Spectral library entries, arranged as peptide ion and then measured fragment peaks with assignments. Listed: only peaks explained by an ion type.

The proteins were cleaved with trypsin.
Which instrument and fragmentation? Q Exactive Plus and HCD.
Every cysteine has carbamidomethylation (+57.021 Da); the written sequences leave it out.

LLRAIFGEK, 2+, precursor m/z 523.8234
84.04 = 1161 (immonium E-H2O);
84.08 = 4514 (immonium K-NH3);
86.10 = 10000 (immonium L/I);
101.11 = 366 (immonium K);
102.05 = 2384 (immonium E);
112.09 = 328 (immonium R-NH3);
120.08 = 2450 (immonium F);
129.10 = 7041 (y1-H2O);
130.09 = 4380 (y1-NH3);
147.11 = 6357 (y1);
157.13 = 695 (int. AI-CO);
185.13 = 307 (int. AI);
187.07 = 360 (int. GE);
199.18 = 1421 (a2);
227.17 = 388 (b2);
258.14 = 1251 (y2-H2O);
276.15 = 512 (y2);
333.17 = 1263 (y3);
383.27 = 649 (b3);
437.29 = 424 (b4-NH3);
454.31 = 479 (b4);
480.24 = 800 (y4);
514.81 = 676 (parent-H2O++);
539.40 = 816 (a5);
567.39 = 1191 (b5);
686.47 = 740 (a6);
714.46 = 1077 (b6);
771.48 = 2382 (b7);
803.44 = 366 (y7-NH3);
820.46 = 315 (y7);
872.53 = 2244 (a8);
900.52 = 3076 (b8)
Probability: 99%

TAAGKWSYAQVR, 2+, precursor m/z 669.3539
101.07 = 717 (immonium Q);
136.08 = 1489 (immonium Y);
143.08 = 368 (int. AA);
145.10 = 1721 (a2);
155.08 = 356 (b2-H2O);
173.09 = 4155 (b2);
175.12 = 2051 (y1);
186.12 = 4368 (int. GK);
226.12 = 575 (b3-H2O);
244.13 = 1373 (b3);
257.16 = 1619 (y2-NH3);
274.19 = 369 (y2);
301.15 = 828 (b4);
429.24 = 525 (b5);
443.24 = 461 (int. AGKW);
473.28 = 1207 (y4);
519.28 = 478 (y8++);
547.78 = 611 (y9++);
583.31 = 1620 (y10++);
597.32 = 419 (b6-H2O);
615.32 = 1174 (b6);
618.82 = 955 (y11++);
636.35 = 1801 (y5);
660.35 = 594 (parent-H2O++);
660.83 = 697 (parent-NH3++);
723.37 = 6235 (y6);
892.43 = 661 (y7-NH3);
909.45 = 10000 (y7);
1037.54 = 1066 (y8);
1094.58 = 2019 (y9);
1165.61 = 1157 (y10)
Probability: 99%

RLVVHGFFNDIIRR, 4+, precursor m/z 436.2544
120.08 = 10000 (immonium F);
175.12 = 3937 (y1);
253.16 = 873 (b2-NH3);
270.19 = 853 (b2);
279.20 = 4498 (y4++);
303.20 = 1937 (b5++);
331.71 = 1873 (b6++);
341.26 = 1143 (a3);
369.26 = 2744 (b3);
405.24 = 711 (b7++);
425.56 = 1661 (y10+++);
427.28 = 1145 (y3-NH3);
440.33 = 4672 (a4);
467.27 = 1500 (y7++);
468.33 = 6800 (b4);
540.80 = 1821 (y8++);
569.31 = 9379 (y9++);
637.84 = 1206 (y10++);
769.43 = 879 (y6-NH3)
Probability: 99%